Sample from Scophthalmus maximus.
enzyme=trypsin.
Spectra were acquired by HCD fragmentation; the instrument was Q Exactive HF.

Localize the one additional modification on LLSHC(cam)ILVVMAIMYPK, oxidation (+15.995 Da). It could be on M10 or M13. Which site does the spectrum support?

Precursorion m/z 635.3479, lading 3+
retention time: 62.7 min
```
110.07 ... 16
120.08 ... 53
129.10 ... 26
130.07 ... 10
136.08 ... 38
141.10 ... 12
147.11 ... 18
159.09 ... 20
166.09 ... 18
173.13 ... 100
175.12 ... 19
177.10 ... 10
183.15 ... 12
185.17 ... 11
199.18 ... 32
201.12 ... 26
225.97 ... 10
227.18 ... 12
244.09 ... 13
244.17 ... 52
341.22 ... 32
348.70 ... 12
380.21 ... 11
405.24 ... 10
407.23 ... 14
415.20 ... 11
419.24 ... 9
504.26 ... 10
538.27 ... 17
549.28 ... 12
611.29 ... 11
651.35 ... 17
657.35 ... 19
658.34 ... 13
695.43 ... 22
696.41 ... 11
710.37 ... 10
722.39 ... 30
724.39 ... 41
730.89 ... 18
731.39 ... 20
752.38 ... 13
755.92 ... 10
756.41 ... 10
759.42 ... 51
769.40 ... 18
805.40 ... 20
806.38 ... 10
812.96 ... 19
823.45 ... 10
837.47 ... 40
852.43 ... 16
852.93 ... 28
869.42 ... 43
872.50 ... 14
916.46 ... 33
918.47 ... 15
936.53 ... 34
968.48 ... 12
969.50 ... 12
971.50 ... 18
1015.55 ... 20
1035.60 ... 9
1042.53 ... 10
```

Ion(s) y4 at 538.27, y5 at 651.35 and y6 at 722.39: match for M10, no match for M13. Site: M10. Peptide: LLSHC(cam)ILVVM(ox)AIMYPK.

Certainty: 99%
Matched peaks:
  110.07 Imm-H
  129.10 y1-H2O
  136.08 Imm-Y
  147.11 y1
  199.18 a2
  227.18 b2
  244.17 y2
  407.23 y3
  419.24 b7++
  538.27 y4
  611.29 b5
  651.35 y5
  722.39 y6
  724.39 b6
  837.47 b7
  869.42 y7
  936.53 b8
  968.48 y8
  1035.60 b9